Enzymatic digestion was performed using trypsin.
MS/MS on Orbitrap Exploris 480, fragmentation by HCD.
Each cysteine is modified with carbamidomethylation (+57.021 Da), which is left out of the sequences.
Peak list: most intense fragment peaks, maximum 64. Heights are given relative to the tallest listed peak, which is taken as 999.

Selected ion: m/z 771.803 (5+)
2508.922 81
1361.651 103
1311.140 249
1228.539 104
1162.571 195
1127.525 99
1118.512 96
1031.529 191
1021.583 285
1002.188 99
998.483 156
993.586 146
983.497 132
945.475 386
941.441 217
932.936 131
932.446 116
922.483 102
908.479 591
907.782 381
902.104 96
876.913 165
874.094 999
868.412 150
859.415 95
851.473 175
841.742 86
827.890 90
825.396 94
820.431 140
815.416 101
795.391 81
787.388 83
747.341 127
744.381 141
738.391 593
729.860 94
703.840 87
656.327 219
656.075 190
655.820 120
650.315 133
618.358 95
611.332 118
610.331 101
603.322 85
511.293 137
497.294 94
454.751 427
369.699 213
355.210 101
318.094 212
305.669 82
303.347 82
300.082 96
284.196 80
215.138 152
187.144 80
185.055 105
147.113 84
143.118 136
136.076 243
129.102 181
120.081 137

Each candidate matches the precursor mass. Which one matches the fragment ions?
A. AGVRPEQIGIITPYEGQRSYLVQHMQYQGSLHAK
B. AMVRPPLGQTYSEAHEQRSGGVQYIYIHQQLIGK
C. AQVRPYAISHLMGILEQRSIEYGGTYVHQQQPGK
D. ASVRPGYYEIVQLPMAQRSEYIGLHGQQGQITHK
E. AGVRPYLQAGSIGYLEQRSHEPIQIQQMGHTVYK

Answer: A (AGVRPEQIGIITPYEGQRSYLVQHMQYQGSLHAK). b and y ion matches: 22 for A, 1 for B, 2 for C, 2 for D and 1 for E.

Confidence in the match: 99%
Peak annotations: 147.113 y(1) | 355.210 y(3) | 1031.529 y(9) | 1162.571 y(10) | 650.315 y(11)^2 | 820.431 y(14)^2 | 945.475 y(16)^2 | 744.381 y(19)^3 | 787.388 y(20)^3 | 841.742 y(21)^3 | 874.094 y(22)^3 | 907.782 y(23)^3 | 1002.188 y(26)^3 | 610.331 b(6) | 305.669 b(6)^2 | 738.391 b(7) | 369.699 b(7)^2 | 851.473 b(8) | 454.751 b(9)^2 | 1021.583 b(10) | 511.293 b(10)^2 | 618.358 b(12)^2 | 129.102 y(1)-H2O | 993.586 a(10) | 187.144 int IT-CO | 215.138 int IT | 284.196 int IGI | 136.076 Y immonium